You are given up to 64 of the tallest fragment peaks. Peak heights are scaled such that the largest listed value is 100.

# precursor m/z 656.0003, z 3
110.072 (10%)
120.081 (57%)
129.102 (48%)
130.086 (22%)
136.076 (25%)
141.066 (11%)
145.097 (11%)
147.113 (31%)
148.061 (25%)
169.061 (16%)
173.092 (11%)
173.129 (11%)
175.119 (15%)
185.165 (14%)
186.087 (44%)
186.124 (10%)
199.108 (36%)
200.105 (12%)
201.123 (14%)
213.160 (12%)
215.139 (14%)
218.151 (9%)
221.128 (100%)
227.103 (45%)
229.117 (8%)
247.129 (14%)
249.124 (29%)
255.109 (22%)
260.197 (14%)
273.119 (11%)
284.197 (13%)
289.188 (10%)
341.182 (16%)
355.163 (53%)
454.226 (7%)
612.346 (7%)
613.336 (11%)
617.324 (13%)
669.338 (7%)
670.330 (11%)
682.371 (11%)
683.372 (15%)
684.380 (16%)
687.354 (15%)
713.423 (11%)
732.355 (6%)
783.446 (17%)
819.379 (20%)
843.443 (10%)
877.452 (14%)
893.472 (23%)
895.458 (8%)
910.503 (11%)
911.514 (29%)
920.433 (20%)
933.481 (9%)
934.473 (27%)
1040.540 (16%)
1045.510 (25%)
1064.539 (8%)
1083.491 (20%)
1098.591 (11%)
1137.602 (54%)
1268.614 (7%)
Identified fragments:
* 147.113 = y1+ +K
* 218.151 = y2+ +A
* 289.188 = y3+ +A
* 145.097 = y3++
* 617.324 = y7+
* 732.355 = y8+ +D
* 819.379 = y9+ +S
* 920.433 = y10+ +T
* 1083.491 = y11+ +Y
* 1268.614 = y13+ +GK
* 186.087 = b2+ +AN
* 273.119 = b3+ +S
* 129.102 = y1-H2O+
* 130.086 = y1-NH3+
* 201.123 = y2-NH3+
* 169.061 = b2-NH3+
* 255.109 = b3-H2O+
* 136.076 = imm. Y
Match: ANSLAQLGKYTSDGEAAAAK (confidence 99%)
Calculated monoisotopic mass: 1964.9803 Da | Precursor error: -0.6 ppm | Source protein: Fructose-bisphosphate aldolase (LOC100836194, I1IN47) | Location: 359-378 | Organism: Brachypodium distachyon | Observed mass: 1964.979 Da

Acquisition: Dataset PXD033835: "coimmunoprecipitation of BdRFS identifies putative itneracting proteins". Sample: Brachypodium distachyon. Conditions of this sample: material: leaf; health: healthy; extract: co-immunoprecipitation eluate, in-gel trypsin digest. Enzymatic digestion was performed using trypsin. What were the spectra measured on? Q Exactive HF. Processing: isotope clusters collapsed and converted to charge 1; other peaks left as measured.